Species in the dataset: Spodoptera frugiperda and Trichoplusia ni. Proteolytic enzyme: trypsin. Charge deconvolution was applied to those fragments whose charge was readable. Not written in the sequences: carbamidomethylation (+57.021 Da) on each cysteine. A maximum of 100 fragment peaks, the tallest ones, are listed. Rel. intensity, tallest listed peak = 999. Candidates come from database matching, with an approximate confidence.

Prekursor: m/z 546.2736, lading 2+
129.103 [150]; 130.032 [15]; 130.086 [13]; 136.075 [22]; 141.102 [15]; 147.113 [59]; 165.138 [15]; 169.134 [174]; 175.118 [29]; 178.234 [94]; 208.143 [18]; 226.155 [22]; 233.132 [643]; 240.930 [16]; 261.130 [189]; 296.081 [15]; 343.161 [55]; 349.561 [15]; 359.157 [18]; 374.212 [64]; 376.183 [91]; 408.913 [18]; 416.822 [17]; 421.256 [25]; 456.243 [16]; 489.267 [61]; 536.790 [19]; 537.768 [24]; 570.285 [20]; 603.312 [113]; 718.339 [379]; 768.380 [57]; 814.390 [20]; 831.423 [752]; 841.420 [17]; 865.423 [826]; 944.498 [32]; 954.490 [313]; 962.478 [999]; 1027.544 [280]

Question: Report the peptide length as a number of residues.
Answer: Number of residues: 9.

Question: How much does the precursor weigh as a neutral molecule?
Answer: The m/z less the proton mass (1.00728), all multiplied by 2, is 1090.533 Da.

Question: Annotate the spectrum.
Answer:
y1 147.113
y3 376.183
y4 489.267
y5 603.312
y6 718.339
y7 831.423
y8 944.498
b2 261.130
b3 374.212
y1-H2O 129.103
y1-NH3 130.086
y3-NH3 359.157
y7-NH3 814.390
a2 233.132
int. LDN 343.161
int. ILDN 456.243

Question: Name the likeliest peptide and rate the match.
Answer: M[Oxidation]ILDNLNDK
Posterior probability: 99%

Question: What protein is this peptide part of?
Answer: Bestrophin homolog (LOC113508386, A0A7E5X1W5, Trichoplusia ni), residues 174 to 182.

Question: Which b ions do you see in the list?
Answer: b2 and b3.